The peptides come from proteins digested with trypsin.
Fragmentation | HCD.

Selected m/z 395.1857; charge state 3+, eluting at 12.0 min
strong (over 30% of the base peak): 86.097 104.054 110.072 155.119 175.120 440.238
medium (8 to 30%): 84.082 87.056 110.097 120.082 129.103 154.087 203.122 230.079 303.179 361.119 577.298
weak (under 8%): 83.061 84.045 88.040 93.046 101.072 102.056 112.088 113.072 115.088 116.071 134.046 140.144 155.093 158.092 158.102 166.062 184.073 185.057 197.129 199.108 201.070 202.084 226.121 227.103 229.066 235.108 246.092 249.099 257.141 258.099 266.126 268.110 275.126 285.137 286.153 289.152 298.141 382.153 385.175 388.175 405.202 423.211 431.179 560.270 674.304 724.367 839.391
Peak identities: 175.120 y1 +R, 303.179 y2 +Q, 440.238 y3 +H, 577.298 y4 +H, 289.152 y4++, 724.367 y5 +F, 839.391 y6 +D, 158.092 y1-NH3, 286.153 y2-NH3, 423.211 y3-NH3, 560.270 y4-NH3, 203.122 a2, 202.084 internal ND-CO, 230.079 internal ND, 246.092 internal MN, 257.141 internal FH-CO, 266.126 internal HQ, 275.126 internal HH, 285.137 internal FH, 361.119 internal MND, 84.045 immonium Q-NH3, 87.056 immonium N, 88.040 immonium D, 101.072 immonium Q, 104.054 immonium M, 110.072 immonium H, 112.088 immonium R-NH3, 120.082 immonium F
First choice: VMNDFHHQR [very high]
Modifications: none; Theoretical neutral mass: 1182.5353 Da; Intensity explained: 62%; Backbone bonds with an ion: 6 of 8; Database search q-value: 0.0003; Order not shown by the fragments: V1-N3